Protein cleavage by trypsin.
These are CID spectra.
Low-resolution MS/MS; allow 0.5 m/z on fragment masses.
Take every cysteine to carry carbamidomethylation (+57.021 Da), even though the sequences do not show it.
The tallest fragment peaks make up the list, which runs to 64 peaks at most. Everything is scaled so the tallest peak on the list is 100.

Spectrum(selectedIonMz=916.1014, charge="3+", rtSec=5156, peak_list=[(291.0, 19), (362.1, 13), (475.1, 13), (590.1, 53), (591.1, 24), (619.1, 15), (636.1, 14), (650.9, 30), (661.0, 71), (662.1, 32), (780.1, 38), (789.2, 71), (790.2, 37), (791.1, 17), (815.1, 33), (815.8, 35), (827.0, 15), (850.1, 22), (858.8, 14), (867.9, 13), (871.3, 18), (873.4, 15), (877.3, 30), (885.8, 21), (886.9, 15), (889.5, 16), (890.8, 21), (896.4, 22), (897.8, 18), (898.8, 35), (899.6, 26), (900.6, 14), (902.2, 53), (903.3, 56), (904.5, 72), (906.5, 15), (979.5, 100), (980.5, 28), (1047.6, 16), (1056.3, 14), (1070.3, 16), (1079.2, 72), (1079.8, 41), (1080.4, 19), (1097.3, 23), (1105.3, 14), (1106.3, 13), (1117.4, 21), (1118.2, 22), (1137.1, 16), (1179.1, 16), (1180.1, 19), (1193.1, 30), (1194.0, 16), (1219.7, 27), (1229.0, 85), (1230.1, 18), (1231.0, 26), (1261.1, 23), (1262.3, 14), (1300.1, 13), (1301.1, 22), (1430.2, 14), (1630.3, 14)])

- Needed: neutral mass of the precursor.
  Computed: 2745.282 Da. Method: (m/z − 1.00728) × 3.

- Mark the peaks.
  m/z 979.5: b18 2+
m/z 1229.0: b23 2+
m/z 1079.2: b20 2+
m/z 661.0: y7
m/z 789.2: y8
m/z 590.1: y6
m/z 902.2: y9
m/z 780.1: b14 2+
m/z 790.2: y8 isotope
m/z 815.8: b15 2+
m/z 662.1: y7 isotope
m/z 1193.1: b22 2+
m/z 591.1: y6 isotope
m/z 1117.4: y11
m/z 291.0: y3
m/z 1179.1: y22 2+
m/z 873.4: y17 2+
m/z 619.1: b6-NH3
m/z 858.8: b16 2+
m/z 1105.3: y21 2+
m/z 1056.3: y20 2+
m/z 636.1: b6
m/z 362.1: y4
m/z 475.1: y5

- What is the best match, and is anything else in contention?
  QFGGFVSDYEVAEEASQLQADLAGSK
Confidence: confident

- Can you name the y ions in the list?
  y3, y4, y5, y6, y7, y8, y9, y11, y17, y20, y21 and y22.

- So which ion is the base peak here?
  It is b18 2+ at m/z 979.5: the first 18 residues (QFGGFVSDYEVAEEASQL), charge 2+.

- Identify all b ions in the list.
  b6, b14, b15, b16, b18, b20, b22 and b23.